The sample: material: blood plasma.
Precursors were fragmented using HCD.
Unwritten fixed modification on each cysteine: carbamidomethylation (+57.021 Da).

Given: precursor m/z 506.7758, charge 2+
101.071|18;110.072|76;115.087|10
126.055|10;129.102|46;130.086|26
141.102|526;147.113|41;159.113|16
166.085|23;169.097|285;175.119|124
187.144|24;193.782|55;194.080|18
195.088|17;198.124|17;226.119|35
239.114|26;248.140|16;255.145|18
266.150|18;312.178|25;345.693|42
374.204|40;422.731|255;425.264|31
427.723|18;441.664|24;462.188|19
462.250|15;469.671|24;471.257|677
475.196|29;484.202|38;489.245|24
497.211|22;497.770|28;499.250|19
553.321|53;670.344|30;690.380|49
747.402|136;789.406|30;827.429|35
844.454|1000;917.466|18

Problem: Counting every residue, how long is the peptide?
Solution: 9 residues long.

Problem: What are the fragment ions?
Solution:
m/z 101.071: Q immonium
m/z 110.072: H immonium
m/z 141.102: a2
m/z 169.097: b2
m/z 175.119: y1
m/z 195.088: int. GH
m/z 248.140: b3-H2O
m/z 266.150: b3
m/z 312.178: y2
m/z 345.693: y5 2+
m/z 374.204: y6 2+
m/z 422.731: y7 2+
m/z 425.264: y3
m/z 471.257: y8 2+
m/z 497.770: precursor-H2O 2+
m/z 553.321: y4
m/z 670.344: int. PGHQLH
m/z 690.380: y5
m/z 747.402: y6
m/z 827.429: y7-NH3
m/z 844.454: y7

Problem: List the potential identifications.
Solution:
1. APPGHQLHR (confidence 99%)

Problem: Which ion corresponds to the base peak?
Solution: mz=844.454; ion=y7; description=the last 7 residues (PGHQLHR), charge 1+

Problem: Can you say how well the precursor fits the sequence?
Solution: The error is +0.8 ppm relative to the theoretical m/z of 506.7754.

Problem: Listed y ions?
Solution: y1, y2, y3, y4, y5, y6, y7 and y8.